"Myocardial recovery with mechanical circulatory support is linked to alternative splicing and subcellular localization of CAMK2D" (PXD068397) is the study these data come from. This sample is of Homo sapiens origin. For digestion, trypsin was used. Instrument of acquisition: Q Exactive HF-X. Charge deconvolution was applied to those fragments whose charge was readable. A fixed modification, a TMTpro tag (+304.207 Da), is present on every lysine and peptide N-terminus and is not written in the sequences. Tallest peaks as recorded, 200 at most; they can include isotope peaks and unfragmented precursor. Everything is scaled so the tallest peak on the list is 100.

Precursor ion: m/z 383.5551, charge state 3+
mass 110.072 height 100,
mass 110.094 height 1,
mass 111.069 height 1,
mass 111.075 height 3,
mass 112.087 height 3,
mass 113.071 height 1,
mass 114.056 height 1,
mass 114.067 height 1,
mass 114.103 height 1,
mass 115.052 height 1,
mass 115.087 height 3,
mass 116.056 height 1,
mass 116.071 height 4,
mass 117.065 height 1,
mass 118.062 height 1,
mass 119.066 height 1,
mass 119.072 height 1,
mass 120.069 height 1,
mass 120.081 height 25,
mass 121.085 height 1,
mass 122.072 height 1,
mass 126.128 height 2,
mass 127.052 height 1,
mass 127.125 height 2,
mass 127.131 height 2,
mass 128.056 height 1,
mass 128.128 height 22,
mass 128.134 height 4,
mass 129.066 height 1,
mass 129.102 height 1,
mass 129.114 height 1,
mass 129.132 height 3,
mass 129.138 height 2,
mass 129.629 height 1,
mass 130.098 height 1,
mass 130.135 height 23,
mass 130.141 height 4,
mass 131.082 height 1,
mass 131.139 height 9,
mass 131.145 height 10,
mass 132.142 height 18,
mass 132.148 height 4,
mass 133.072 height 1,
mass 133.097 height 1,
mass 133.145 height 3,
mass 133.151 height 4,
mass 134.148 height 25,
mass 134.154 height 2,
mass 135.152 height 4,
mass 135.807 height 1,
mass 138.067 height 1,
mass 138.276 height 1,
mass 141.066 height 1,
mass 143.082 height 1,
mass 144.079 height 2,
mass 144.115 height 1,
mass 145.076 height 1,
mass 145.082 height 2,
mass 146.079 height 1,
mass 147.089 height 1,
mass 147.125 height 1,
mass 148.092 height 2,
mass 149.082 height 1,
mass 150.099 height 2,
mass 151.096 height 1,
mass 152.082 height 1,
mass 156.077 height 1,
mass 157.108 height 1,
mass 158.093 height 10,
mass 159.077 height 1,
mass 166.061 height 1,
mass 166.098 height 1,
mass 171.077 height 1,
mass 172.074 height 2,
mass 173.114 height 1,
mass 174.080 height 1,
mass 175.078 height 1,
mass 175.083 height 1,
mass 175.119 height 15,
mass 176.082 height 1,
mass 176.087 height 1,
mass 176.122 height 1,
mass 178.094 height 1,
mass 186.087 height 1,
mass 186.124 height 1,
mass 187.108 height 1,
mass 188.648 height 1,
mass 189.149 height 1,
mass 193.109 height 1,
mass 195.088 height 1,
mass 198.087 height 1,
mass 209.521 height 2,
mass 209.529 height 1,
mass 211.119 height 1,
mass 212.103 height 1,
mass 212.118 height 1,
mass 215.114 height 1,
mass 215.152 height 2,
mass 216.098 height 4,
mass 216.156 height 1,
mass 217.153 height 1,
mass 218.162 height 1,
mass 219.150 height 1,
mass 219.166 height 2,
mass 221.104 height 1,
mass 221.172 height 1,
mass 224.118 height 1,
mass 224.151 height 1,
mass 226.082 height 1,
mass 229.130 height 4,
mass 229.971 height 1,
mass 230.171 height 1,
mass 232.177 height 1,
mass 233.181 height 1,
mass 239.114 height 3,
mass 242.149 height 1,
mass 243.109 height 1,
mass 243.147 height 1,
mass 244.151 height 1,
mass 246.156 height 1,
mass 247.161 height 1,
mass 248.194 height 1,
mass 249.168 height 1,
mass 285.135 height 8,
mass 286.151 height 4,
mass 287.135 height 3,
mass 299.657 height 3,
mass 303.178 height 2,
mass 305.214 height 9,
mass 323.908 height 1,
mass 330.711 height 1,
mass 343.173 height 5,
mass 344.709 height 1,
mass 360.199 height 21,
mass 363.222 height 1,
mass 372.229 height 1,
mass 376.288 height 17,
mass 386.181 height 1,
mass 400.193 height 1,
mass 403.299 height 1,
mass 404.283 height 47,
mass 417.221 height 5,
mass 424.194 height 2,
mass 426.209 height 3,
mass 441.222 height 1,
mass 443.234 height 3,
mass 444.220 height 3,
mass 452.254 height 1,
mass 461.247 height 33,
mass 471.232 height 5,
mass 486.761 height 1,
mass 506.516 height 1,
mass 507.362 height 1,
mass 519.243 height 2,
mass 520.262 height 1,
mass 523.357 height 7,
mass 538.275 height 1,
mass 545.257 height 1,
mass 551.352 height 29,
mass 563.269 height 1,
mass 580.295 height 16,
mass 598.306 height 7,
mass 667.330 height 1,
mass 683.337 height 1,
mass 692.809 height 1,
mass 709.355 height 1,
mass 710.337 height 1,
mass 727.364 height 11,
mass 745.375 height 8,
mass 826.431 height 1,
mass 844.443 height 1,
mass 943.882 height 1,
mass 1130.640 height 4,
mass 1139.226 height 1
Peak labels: y1 175.119 | y2 246.156 | y3 303.178 | y4 360.199 | y5 461.247 | y6 598.306 | y6^2+ 299.657 | y7 745.375 | b1 404.283 | b2 551.352 | b3^2+ 344.709 | b6^2+ 452.254 | y1-18 157.108 | y1-17 158.093 | y2-17 229.130 | y3-17 286.151 | y4-17 343.173 | y5-18 443.234 | y5-17 444.220 | y6-18 580.295 | y7-18 727.364 | a1 376.288 | a2 523.357 | GA internal 129.066 | TG-28 internal 131.082 | TG-18 internal 141.066 | TG internal 159.077 | GGA internal 186.087 | TGG-18 internal 198.087 | HT-28 internal 211.119 | TGG internal 216.098 | HT-18 internal 221.104 | HT internal 239.114 | FH internal 285.135 | TGGA internal 287.135 | FHT internal 386.181 | imm(H) 110.072 | imm(R-17) 112.087 | imm(F) 120.081 | imm(R) 129.114 | cleaved tag 305.214 | reporter 126.128 | reporter 127.125 | reporter 127.131 | reporter 128.128 | reporter 128.134 | reporter 129.132 | reporter 129.138 | reporter 130.135 | reporter 130.141 | reporter 131.139 | reporter 131.145 | reporter 132.142 | reporter 132.148 | reporter 133.145 | reporter 133.151 | reporter 134.148 | reporter 134.154 | reporter 135.152 | imm(H) M+1 111.075 | imm(F) M+1 121.085 | y1 M+1 176.122
Proposed sequence: VFHTGGAR (0.99)
Monoisotopic mass: 1147.6423 Da
Precursor error: +1.0 ppm
Cleavages seen: 7 of 7
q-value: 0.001
Protein match: Dehydrogenase/reductase SDR family member 7C (DHRS7C, A6NNS2)
Organism: Homo sapiens
Observed mass: 1147.643 Da
Residues the ladder does not order: none